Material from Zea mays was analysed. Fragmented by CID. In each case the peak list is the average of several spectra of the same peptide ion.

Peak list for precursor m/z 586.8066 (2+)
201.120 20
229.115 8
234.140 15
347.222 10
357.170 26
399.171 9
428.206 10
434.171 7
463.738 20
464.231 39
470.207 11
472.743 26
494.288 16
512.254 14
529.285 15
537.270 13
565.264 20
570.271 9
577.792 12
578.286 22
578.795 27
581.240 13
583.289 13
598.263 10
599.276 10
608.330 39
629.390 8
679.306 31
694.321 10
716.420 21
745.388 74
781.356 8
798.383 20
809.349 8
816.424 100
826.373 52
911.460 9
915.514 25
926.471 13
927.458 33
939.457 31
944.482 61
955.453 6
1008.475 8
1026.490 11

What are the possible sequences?
DIQAHNFLSK - firm

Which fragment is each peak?
y(7) = 816.424, y(6) = 745.388, y(8) = 944.482, b(7) = 826.373, y(8)-NH3²⁺ = 464.231, y(5) = 608.330, y(8)-NH3 = 927.458, b(6) = 679.306, b(8) = 939.457, precursor-NH3²⁺ M+1 = 578.795, y(8)²⁺ = 472.743, b(3) = 357.170, precursor-NH3²⁺ = 578.286, y(8)-H2O²⁺ = 463.738, a(2) = 201.120, a(7) = 798.383, b(5) = 565.264, y(4) = 494.288, y(2) = 234.140, y(9)²⁺ = 529.285, HNFL internal = 512.254, y(8)-H2O = 926.471, a(5) = 537.270, precursor-H2O²⁺ = 577.792, b(9) = 1026.490, AHNF internal = 470.207, b(4) = 428.206, y(3) = 347.222, a(8) = 911.460, HNF internal = 399.171, b(7)-NH3 = 809.349, b(9)-H2O = 1008.475, b(2) = 229.115

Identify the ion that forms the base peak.
The m/z 816.424 peak is y(7), meaning the last 7 residues (AHNFLSK), charge 1+.

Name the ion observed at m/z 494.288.
The ion y(4) gives the peak at m/z 494.288; it corresponds to the last 4 residues (FLSK), charge 1+.